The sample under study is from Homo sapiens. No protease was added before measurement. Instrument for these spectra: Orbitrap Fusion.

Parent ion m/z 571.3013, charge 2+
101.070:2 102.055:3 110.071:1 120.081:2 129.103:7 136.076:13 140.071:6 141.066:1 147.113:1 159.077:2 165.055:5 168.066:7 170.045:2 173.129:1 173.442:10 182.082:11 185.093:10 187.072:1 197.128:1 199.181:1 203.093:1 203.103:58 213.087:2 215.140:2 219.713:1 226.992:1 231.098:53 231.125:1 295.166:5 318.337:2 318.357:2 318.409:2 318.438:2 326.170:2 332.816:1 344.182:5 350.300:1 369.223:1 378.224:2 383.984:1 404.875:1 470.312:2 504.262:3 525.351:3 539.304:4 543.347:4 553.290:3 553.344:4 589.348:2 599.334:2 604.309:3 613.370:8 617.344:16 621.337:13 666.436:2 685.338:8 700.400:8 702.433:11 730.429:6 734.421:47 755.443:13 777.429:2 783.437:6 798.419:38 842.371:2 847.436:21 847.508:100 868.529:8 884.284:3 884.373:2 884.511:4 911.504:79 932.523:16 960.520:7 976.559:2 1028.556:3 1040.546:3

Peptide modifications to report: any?
Yes, report oxidation on M7.

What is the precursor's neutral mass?
With 1.00728 as the proton mass, (m/z − 1.00728) × 2 = 1140.588 Da.

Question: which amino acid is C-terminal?
Y, tyrosine.

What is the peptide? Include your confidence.
TEILRSM[Oxidation]LY
ID confidence: 0.99

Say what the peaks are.
* 102.055 = imm E
* 136.076 = imm Y
* 182.082 = y1
* 203.103 = a2
* 213.087 = b2-H2O
* 231.098 = b2
* 295.166 = y2
* 326.170 = b3-H2O
* 344.182 = b3
* 470.312 = int(ILRS)
* 504.262 = int(LRSM[Oxidation])
* 539.304 = precursor-CH4SO++
* 613.370 = b5
* 621.337 = y5-CH4SO
* 685.338 = y5
* 700.400 = b6
* 734.421 = y6-CH4SO
* 783.437 = b7-CH4SO
* 798.419 = y6
* 847.436 = b7
* 847.508 = y7-CH4SO
* 911.504 = y7
* 932.523 = a8
* 960.520 = b8
* 1040.546 = y8

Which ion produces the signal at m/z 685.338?
The m/z 685.338 peak is y5, meaning the last 5 residues (RSMLY), charge 1+.